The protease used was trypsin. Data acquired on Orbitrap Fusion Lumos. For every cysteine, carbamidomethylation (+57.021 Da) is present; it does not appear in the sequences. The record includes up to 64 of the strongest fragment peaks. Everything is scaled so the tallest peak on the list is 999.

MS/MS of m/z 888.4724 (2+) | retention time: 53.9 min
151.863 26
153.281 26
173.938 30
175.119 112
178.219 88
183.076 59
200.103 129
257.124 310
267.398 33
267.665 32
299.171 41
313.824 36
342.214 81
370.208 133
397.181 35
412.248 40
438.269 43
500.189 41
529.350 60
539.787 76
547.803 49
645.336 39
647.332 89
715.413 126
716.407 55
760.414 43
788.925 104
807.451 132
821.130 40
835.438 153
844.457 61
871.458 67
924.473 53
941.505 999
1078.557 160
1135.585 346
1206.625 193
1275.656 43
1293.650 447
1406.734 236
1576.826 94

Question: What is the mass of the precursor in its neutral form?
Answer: Using (m/z − 1.00728) × 2, the mass is 1774.930 Da.

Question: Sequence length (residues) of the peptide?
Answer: Residues: 17.

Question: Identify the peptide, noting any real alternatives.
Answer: AQGLLSAGHPEGEQIIR [99%]

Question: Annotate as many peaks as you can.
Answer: {"175.119": "y1", "183.076": "b2-NH3", "200.103": "b2", "257.124": "b3", "299.171": "internal-QGL", "342.214": "a4", "370.208": "b4", "529.350": "y4", "539.787": "y9²⁺", "647.332": "y12²⁺", "715.413": "y6", "760.414": "y14²⁺", "788.925": "y15²⁺", "807.451": "a9", "835.438": "b9", "844.457": "y7", "924.473": "y8-NH3", "941.505": "y8", "1078.557": "y9", "1135.585": "y10", "1206.625": "y11", "1275.656": "y12-H2O", "1293.650": "y12", "1406.734": "y13", "1576.826": "y15"}